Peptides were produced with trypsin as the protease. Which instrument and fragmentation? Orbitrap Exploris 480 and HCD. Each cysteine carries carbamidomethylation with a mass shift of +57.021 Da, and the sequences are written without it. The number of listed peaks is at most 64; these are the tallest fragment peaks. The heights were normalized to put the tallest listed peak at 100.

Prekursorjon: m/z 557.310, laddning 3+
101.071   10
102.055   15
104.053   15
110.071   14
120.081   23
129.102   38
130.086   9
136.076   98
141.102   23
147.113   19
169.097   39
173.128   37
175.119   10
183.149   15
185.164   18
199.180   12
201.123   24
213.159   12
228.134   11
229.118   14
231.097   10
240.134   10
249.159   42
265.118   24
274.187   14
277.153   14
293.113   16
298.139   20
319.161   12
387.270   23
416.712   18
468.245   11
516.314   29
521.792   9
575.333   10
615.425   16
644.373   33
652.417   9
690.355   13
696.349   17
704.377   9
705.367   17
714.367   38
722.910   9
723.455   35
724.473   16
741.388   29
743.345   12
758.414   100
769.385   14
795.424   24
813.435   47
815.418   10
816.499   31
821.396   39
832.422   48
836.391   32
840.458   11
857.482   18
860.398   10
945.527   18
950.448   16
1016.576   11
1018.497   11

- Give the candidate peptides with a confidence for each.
  1. EKEVLDVVNQELRV (0.99)

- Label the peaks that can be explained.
  101.07 is imm Q | 102.06 is a1 | 240.13 is b2-H2O | 274.19 is y2 | 387.27 is y3 | 468.25 is b4-H2O | 516.31 is y4 | 644.37 is y5 | 690.36 is b12-NH3++ | 696.35 is b6-H2O | 714.37 is b6 | 741.39 is y6-NH3 | 758.41 is y6 | 795.42 is b7-H2O | 813.44 is b7 | 840.46 is y7-NH3 | 857.48 is y7

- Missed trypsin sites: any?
  After K2 and R13; 2 in total.

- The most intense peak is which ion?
  The peak at m/z 758.414 is the ion y6, which here means the last 6 residues (NQELRV), charge 1+.

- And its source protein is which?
  Methenyltetrahydrofolate cyclohydrolase (fchA, A0A6N2RB60, Bacteroides intestinalis), residues 196 to 209; it is shared, with other genes numbering 5.

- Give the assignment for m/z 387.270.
  The signal at m/z 387.270 is annotated y3: the last 3 residues (LRV), charge 1+.